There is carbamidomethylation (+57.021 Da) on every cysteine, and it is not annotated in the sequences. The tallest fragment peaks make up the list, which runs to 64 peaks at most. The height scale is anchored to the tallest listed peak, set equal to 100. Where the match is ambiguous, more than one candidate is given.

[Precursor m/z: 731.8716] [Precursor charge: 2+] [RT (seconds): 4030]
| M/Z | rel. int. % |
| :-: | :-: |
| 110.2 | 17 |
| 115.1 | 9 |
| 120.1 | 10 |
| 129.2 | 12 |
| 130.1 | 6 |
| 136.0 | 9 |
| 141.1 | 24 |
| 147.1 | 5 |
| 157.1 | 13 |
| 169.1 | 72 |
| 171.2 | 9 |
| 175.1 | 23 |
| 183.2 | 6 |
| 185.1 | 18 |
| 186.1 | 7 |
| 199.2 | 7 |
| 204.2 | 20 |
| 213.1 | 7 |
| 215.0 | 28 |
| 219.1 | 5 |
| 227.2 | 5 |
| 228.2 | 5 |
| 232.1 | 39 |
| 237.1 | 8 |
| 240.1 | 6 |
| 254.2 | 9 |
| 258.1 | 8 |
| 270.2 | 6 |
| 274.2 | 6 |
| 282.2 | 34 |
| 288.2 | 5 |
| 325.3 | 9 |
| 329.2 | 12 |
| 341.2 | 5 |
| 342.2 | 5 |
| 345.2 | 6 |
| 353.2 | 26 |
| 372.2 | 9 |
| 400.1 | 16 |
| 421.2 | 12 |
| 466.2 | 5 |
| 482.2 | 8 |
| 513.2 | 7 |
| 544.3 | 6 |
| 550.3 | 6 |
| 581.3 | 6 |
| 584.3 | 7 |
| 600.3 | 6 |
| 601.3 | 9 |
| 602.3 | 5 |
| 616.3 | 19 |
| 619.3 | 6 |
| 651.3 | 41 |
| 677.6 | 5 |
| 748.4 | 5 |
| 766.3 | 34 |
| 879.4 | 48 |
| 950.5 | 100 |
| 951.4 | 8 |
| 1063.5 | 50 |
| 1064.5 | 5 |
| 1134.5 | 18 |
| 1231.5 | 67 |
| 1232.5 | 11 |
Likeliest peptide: ACPAIALDTEFVR
Reliability: almost certain, 99%
Mods: only the fixed ones
Error: +0.0 ppm
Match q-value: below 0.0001
Peak annotations: 120.1 (immonium F) | 157.1 (y1-H2O+) | 175.1 (y1+) | 204.2 (a2+) | 215.0 (b2-NH3+) | 232.1 (b2+) | 274.2 (y2+) | 329.2 (b3+) | 372.2 (a4+) | 400.1 (b4+) | 421.2 (y3+) | 513.2 (b5+) | 550.3 (y4+) | 584.3 (b6+) | 616.3 (y11++) | 651.3 (y5+) | 748.4 (y6-H2O+) | 766.3 (y6+) | 879.4 (y7+) | 950.5 (y8+) | 951.4 (y8+ isotope) | 1063.5 (y9+) | 1064.5 (y9+ isotope) | 1134.5 (y10+) | 1231.5 (y11+) | 1232.5 (y11+ isotope)

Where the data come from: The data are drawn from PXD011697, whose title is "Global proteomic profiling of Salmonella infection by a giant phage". The sample material stems from Salmonella phage SPN3US. Conditions of this sample: material: cells; medium: M9CA medium with glucose. The peptides come from proteins digested with trypsin. Instrument | Orbitrap Fusion Lumos. The fragment scans are low resolution (about ±0.5 m/z).